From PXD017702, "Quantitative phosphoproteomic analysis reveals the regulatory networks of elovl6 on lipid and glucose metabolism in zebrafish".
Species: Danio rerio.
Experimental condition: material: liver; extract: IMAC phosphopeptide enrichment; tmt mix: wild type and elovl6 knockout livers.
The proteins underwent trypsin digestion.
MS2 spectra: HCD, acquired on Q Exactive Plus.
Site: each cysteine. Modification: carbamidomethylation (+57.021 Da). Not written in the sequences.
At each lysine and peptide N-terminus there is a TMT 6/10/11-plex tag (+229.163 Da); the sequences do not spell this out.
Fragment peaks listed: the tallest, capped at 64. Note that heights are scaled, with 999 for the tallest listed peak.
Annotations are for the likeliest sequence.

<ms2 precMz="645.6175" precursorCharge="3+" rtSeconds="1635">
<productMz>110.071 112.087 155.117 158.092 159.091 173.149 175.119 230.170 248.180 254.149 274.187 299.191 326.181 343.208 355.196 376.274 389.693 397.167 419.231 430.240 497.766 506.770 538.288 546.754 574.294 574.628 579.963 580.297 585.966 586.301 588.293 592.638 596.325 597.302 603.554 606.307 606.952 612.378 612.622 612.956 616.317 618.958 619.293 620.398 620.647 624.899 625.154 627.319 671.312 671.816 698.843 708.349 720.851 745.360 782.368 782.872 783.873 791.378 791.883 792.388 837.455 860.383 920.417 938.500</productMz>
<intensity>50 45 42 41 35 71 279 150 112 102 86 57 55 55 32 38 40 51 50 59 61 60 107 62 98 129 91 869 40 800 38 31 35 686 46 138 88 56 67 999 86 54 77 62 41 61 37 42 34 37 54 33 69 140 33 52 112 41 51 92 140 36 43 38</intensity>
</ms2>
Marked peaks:
ion	m/z
R-NH3 immonium	112.087
y1-NH3	158.092
W immonium	159.091
y1	175.119
intact tag	230.170
y3-NH3	326.181
y3	343.208
b5-H3PO4²⁺	389.693
b1	397.167
y4	430.240
b8-H3PO4²⁺	546.754
precursor-H3PO4³⁺	612.956
y5	616.317
y12-H3PO4²⁺	671.312
y12-H3PO4²⁺ isotope	671.816
y13-H3PO4²⁺	720.851
y6	745.360
y7	860.383
Best candidate: S[Phospho]VGS[Phospho]RAQDEWSPAR, probability 0.99
Intensity explained: 31% | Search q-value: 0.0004 | Observed mass: 1933.831 Da